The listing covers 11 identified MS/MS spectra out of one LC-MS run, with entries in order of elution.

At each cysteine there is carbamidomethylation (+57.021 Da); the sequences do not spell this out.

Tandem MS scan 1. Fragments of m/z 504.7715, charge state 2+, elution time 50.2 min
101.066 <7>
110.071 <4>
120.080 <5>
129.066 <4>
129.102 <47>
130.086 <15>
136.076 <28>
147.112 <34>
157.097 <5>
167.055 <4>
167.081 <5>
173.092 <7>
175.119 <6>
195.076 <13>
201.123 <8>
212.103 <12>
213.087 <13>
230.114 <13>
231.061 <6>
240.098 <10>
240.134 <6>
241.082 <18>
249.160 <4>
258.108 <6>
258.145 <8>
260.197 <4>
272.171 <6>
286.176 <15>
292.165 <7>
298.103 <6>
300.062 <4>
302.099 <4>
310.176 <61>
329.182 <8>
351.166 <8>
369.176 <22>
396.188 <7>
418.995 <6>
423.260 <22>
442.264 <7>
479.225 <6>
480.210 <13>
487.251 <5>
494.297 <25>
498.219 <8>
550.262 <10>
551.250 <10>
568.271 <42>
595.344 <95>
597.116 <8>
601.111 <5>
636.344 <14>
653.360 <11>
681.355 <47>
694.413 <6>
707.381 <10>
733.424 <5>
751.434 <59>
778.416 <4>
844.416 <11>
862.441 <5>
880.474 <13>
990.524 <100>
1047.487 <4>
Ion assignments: y1 (147.112), y2 (310.176), y3 (423.260), y4 (494.297), y5 (595.344), y6 (694.413), y7 (751.434), y8 (880.474), b2 (258.108), y1-H2O (129.102), y1-NH3 (130.086), y2-H2O (292.165), y7-H2O (733.424), b2-H2O (240.098), b2-NH3 (241.082), b3-NH3 (298.103), b4-H2O (396.188), b5-NH3 (498.219), b6-H2O (568.271), b7-H2O (681.355), b8-H2O (844.416), a2 (230.114), internal-GV (157.097), internal-TA (173.092), internal-VT (201.123), internal-GVT-H2O (240.134), internal-GVT (258.145), internal-TAL (286.176), internal-GVTA (329.182), imm(Y) (136.076)
Top candidate: QEGVTALYK
How sure: confident, 99%
Modifications: none; Bonds covered: 8 of 8; Precursor neutral mass: 1007.528 Da

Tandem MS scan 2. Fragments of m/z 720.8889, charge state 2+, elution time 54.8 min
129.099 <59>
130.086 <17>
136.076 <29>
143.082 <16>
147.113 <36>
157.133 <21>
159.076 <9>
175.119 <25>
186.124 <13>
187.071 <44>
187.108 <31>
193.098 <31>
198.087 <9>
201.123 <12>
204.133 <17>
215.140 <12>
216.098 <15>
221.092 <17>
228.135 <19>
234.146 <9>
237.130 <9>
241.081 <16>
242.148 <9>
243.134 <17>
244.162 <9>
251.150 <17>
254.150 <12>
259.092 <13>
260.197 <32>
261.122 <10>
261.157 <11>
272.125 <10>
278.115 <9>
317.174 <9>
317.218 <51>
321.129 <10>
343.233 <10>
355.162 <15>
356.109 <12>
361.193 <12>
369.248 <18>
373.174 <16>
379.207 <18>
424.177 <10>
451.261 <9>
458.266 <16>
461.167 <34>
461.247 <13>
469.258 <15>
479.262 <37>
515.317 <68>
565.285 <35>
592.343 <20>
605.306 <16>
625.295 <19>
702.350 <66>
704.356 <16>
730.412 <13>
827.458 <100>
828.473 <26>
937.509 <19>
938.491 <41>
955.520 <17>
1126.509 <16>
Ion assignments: y1 (147.113), y2 (234.146), y5 (515.317), y7 (730.412), y8 (827.458), y9 (955.520), b2 (187.108), b4 (373.174), y1-NH3 (130.086), y9-H2O (937.509), y9-NH3 (938.491), y9-H2O^2 (469.258), b4-H2O (355.162)
Top candidate: SVEGIQPSQPLASK
How sure: confident, 99%
Modifications: none; Bonds covered: 8 of 13; Precursor neutral mass: 1439.763 Da

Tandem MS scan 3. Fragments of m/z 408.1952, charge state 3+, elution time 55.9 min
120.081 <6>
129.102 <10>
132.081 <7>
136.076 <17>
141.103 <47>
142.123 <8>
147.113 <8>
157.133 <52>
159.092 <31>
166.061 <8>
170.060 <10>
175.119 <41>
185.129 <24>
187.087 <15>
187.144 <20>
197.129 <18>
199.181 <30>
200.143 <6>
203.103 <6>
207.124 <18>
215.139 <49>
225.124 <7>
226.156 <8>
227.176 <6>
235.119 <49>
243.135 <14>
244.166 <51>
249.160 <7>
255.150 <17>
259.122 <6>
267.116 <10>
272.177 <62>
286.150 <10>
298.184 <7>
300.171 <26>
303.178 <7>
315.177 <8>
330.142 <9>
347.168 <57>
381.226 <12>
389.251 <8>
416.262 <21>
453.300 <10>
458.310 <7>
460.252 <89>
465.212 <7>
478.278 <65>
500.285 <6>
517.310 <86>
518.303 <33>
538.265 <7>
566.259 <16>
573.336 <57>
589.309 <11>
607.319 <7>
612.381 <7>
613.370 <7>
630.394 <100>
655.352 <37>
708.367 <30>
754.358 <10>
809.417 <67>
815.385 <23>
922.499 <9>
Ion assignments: y1 (175.119), y3 (389.251), y5 (655.352), y6 (815.385), y4-H2O (500.285), a2 (267.116), imm(Y) (136.076)
Top candidate: MYLCHELTR
How sure: probable, 90%
Modifications: only the fixed ones; Bonds covered: 4 of 8; Precursor neutral mass: 1221.564 Da

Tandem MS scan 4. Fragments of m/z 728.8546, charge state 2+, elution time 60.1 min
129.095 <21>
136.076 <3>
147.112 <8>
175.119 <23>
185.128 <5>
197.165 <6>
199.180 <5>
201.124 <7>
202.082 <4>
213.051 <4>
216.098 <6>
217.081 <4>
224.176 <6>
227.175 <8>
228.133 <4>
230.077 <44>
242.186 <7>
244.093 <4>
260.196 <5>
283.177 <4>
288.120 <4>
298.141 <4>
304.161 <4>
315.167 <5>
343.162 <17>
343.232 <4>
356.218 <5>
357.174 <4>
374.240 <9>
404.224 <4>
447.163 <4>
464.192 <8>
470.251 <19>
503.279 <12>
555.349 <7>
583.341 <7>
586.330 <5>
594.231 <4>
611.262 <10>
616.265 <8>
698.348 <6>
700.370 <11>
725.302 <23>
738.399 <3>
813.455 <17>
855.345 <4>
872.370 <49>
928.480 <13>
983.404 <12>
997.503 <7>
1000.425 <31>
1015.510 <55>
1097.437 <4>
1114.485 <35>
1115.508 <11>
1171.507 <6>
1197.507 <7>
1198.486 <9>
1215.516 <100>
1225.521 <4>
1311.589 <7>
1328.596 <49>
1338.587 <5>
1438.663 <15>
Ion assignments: y1 (175.119), y2 (304.161), y3 (464.192), y4 (611.262), y5 (725.302), y6 (872.370), y7 (1000.425), y8 (1114.485), y9 (1215.516), y10 (1328.596), b2 (242.186), b3 (343.232), y3-NH3 (447.163), y4-NH3 (594.231), y6-NH3 (855.345), y7-NH3 (983.404), y8-NH3 (1097.437), y9-H2O (1197.507), y9-NH3 (1198.486), y10-NH3 (1311.589), b2-H2O (224.176), internal-TN (216.098)
Top candidate: KLTNQFNFCER
How sure: confident, 99%
Modifications: only the fixed ones; Bonds covered: 10 of 10; Precursor neutral mass: 1455.695 Da

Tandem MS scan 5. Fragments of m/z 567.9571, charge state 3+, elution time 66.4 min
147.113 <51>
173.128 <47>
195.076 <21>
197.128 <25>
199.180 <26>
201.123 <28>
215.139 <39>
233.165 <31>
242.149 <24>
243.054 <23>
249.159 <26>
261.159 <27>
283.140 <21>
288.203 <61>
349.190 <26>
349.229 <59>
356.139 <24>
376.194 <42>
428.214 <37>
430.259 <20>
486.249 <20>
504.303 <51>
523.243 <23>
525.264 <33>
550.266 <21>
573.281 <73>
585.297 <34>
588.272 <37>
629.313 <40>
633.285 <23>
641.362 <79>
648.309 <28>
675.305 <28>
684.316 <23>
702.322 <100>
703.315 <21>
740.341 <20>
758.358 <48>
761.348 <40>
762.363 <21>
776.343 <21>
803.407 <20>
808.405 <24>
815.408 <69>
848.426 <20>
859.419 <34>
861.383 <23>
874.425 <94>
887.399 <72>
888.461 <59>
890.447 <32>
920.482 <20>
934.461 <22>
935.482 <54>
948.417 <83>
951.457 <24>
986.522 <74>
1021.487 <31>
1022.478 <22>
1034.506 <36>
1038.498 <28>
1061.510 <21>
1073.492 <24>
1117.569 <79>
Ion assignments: y4 (376.194), y6 (588.272), y7 (675.305), y8 (861.383), y9 (948.417), y10 (1061.510), b4 (504.303), b5 (641.362)
Top candidate: RPIHHLSWSPDGGSR
How sure: confident, 99%
Modifications: none; Bonds covered: 7 of 14; Precursor neutral mass: 1700.849 Da
Likely co-fragmented peptide: KEEIEEEIESHMAK [z=3] - y1 (147.113), y3 (349.190), y4 (486.249), y5 (573.281), b5 (629.313), y6 (702.322), b6 (758.358), y7 (815.408), b7 (887.399), y9 (1073.492)

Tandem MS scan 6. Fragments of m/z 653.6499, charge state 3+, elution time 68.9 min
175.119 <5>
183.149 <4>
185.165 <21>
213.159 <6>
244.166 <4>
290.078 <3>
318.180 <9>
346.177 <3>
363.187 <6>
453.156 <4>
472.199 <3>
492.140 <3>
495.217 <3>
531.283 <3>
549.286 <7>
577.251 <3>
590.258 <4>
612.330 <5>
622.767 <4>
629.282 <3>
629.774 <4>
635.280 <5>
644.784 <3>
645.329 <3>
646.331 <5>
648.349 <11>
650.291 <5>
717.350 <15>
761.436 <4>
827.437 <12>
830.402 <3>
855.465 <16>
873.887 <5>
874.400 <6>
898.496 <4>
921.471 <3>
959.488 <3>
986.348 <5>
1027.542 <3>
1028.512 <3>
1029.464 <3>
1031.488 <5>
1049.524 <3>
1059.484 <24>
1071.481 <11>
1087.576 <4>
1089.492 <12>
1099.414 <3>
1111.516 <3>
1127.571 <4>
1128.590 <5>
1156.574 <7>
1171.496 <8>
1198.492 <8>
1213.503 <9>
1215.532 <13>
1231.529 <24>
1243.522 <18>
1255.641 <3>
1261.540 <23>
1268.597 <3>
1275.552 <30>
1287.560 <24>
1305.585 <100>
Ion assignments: y3 (363.187), y5 (549.286), y6 (648.349), y7 (761.436), y8 (898.496), y9 (1027.542), y10 (1156.574), y11 (1255.641), y15^2 (873.887), b2 (213.159), b10 (1198.492), y5-H2O (531.283), a2 (185.165)
Top candidate: LVSDCEVEEHIVSVSEK
How sure: confident, 99%
Modifications: only the fixed ones; Bonds covered: 9 of 16; Precursor neutral mass: 1957.928 Da

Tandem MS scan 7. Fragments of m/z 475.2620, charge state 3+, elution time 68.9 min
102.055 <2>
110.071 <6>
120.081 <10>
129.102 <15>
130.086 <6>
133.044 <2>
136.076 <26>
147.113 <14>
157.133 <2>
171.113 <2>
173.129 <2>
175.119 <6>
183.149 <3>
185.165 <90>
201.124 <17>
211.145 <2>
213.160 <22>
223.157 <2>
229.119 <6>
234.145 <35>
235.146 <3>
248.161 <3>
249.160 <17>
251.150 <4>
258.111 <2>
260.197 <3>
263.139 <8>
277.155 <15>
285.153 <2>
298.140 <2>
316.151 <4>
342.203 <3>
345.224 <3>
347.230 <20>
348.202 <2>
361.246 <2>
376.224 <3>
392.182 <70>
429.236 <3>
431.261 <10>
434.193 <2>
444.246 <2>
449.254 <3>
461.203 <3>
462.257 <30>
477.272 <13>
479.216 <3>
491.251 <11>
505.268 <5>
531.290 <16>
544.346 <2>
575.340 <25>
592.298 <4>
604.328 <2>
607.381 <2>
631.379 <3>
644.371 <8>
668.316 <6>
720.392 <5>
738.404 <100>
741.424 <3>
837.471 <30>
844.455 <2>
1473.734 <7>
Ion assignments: y1 (147.113), y2 (260.197), y4 (431.261), y5 (544.346), y6 (631.379), b4 (449.254), y1-H2O (129.102), y1-NH3 (130.086), a2 (171.113), imm(H) (110.071), imm(C(cam)) (133.044)
Top candidate: TPLHIACSLGNIK
How sure: probable, 90%
Modifications: only the fixed ones; Bonds covered: 6 of 12; Precursor neutral mass: 1422.764 Da
Likely co-fragmented peptide: IVYLDISK [z=2] - b2 (213.160), y2 (234.145), y3 (347.230), b3 (376.224), y4 (462.257), y5 (575.340), y6 (738.404), y7 (837.471)

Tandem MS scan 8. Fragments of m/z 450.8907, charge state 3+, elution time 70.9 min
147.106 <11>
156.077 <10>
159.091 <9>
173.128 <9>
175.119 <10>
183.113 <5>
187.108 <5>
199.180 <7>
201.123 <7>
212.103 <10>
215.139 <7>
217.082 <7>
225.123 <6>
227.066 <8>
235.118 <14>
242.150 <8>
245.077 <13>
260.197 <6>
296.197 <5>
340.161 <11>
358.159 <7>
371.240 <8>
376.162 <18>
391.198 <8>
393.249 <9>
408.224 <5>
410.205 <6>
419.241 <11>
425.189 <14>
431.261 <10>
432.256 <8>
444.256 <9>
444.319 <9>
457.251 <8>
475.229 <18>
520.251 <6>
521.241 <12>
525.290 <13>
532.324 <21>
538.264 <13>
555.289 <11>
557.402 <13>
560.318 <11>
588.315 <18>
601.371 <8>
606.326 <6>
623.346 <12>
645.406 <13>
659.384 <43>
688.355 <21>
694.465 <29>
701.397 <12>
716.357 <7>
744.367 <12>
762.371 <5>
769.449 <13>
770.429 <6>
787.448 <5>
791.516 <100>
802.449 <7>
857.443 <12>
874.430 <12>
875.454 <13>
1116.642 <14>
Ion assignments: y1 (175.119), y4 (525.290), y5 (688.355), y6 (874.430), imm(W) (159.091)
Top candidate: FSELWYNVHR
How sure: probable, 90%
Modifications: none; Bonds covered: 4 of 9; Precursor neutral mass: 1349.650 Da

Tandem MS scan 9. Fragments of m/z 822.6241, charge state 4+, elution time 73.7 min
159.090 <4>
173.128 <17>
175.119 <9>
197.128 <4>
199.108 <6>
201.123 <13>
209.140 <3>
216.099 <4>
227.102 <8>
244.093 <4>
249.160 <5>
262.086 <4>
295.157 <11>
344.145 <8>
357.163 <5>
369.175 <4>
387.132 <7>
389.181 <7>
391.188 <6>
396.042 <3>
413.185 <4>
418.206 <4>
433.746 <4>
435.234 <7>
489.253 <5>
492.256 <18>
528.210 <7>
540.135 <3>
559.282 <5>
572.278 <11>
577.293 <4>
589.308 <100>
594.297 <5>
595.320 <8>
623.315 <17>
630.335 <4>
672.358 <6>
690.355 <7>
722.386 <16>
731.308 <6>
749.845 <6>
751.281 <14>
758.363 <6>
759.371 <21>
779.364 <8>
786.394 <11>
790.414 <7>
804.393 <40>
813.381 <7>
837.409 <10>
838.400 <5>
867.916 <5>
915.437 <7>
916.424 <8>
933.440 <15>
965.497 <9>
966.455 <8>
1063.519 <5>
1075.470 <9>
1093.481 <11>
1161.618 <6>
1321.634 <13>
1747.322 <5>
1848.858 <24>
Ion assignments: y1 (175.119), y3 (435.234), y4 (492.256), y5 (589.308), y5^2 (295.157), y6 (690.355), y7 (804.393), y8 (933.440), y9 (1093.481), b2 (201.123), b6 (623.315), b7 (722.386), b8 (837.409), b9 (965.497), b11 (1161.618), b16 (1848.858), y3-NH3 (418.206), y5-NH3 (572.278), y7-H2O (786.394), y8-H2O (915.437), y8-NH3 (916.424), y9-H2O (1075.470), b17-H2O^2 (966.455), a2 (173.128), a6 (595.320), internal-PV (197.128), internal-TP (199.108), internal-NT (216.099), internal-PE (227.102), internal-EN (244.093), internal-TC (262.086), internal-CPE (387.132), internal-PEWD (528.210), imm(W) (159.090)
Top candidate: SLVDAHVDKPVCPEWDTSGTCENTPGPYR
How sure: confident, 99%
Modifications: only the fixed ones; Bonds covered: 15 of 28; Precursor neutral mass: 3286.467 Da

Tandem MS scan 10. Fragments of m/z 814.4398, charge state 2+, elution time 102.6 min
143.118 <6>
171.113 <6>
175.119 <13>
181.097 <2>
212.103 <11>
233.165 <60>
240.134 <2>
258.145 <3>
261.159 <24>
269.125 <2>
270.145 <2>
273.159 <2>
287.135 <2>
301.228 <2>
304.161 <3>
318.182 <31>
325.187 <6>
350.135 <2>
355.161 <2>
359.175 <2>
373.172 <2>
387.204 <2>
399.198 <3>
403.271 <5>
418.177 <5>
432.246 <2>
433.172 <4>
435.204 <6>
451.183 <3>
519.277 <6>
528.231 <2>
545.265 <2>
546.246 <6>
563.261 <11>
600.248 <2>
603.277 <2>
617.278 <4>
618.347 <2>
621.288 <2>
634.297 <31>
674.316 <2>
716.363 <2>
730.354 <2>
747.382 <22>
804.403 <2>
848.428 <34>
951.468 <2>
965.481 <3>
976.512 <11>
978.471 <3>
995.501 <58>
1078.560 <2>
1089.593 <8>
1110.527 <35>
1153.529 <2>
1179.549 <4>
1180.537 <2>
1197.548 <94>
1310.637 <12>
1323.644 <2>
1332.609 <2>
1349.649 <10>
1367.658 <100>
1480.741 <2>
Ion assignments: y4 (432.246), y5 (519.277), y6 (618.347), y10 (976.512), y11 (1089.593)
Top candidate: VDPNIIGGMIVSIGDK
How sure: probable, 90%
Modifications: none; Bonds covered: 5 of 15; Precursor neutral mass: 1626.865 Da
Likely co-fragmented peptide: FIGLSDFTIAQMER [z=2] - y1 (175.119), b2 (261.159), y2 (304.161), b3 (318.182), y3 (435.204), y4 (563.261), y5 (634.297), y6 (747.382), y7 (848.428), y8 (995.501), y9 (1110.527), y10 (1197.548), y11 (1310.637), y12 (1367.658), y13 (1480.741)

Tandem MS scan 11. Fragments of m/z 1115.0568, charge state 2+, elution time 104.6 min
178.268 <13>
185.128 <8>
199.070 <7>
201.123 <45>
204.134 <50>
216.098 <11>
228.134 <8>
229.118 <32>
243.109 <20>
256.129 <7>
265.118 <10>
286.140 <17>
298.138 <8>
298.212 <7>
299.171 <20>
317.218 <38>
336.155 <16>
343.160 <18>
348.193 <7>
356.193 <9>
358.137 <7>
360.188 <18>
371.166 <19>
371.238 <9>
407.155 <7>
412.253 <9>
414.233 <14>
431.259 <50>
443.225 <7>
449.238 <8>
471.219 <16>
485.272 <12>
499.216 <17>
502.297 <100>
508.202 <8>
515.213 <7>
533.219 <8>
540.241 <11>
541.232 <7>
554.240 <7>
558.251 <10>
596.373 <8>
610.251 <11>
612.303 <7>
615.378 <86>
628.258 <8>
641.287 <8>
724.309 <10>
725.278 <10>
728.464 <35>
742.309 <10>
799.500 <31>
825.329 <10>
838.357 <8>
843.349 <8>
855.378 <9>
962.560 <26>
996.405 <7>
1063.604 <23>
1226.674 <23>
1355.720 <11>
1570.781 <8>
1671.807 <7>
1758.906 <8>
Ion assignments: y2 (204.134), y3 (317.218), y4 (431.259), y5 (502.297), y6 (615.378), y7 (728.464), y8 (799.500), y9 (962.560), y10 (1063.604), y11 (1226.674), y12 (1355.720), y16 (1758.906), b2 (229.118), b3 (286.140), b4 (343.160), b5 (471.219), b6 (558.251), y4-NH3 (414.233), y5-NH3 (485.272), b6-H2O (540.241), b7-H2O (641.287), a2 (201.123), a5 (443.225), internal-AI (185.128), internal-QS (216.098), internal-NL (228.134), internal-GGQ (243.109), internal-YT (265.118), internal-AII (298.212), internal-IAN (299.171), internal-TYA (336.155), internal-YAI (348.193), internal-LGGQ (356.193), internal-NEY (407.155), internal-IIAN (412.253), internal-TYAI (449.238), internal-YTYA (499.216), internal-TNEY (508.202)
Top candidate: DLGGQSTTNEYTYAIIANLGK
How sure: confident, 99%
Modifications: none; Bonds covered: 16 of 20; Precursor neutral mass: 2228.099 Da

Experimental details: Conditions of this sample: organism: Cuerna striata; material: spermatostyles (pooled from several males); extract: SDS-PAGE gel slice, in-gel tryptic digest; fraction: gel slice 2. Digest: trypsin. The instrument in this experiment was Orbitrap Fusion Lumos.